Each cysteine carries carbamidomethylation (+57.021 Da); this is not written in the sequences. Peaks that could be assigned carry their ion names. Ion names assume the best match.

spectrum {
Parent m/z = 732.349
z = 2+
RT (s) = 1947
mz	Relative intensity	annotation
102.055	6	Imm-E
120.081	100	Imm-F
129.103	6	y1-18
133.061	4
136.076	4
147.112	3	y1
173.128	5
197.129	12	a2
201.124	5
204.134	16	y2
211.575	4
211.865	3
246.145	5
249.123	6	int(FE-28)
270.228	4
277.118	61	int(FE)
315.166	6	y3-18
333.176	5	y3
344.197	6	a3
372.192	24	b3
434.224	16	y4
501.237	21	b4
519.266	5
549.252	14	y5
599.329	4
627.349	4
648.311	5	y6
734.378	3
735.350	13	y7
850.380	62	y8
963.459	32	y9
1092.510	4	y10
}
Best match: (-17.03)-QLFEIDSVDTEGK
Reliability: 0.99
Mods: cyclisation to pyroglutamate on the N-terminus | Chemical formula: C64H98N14O25 | Intensity explained: 89% | Order not shown by the fragments: Q1-F3

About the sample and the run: Derived from Homo sapiens. Conditions of this sample: run type: fraction series; strain: Hep3B; material: cells; health: hepatocellular carcinoma; method: Q Exactive, data-dependent LC-MS/MS; fraction: fraction 23. Ion dissociation was performed by HCD.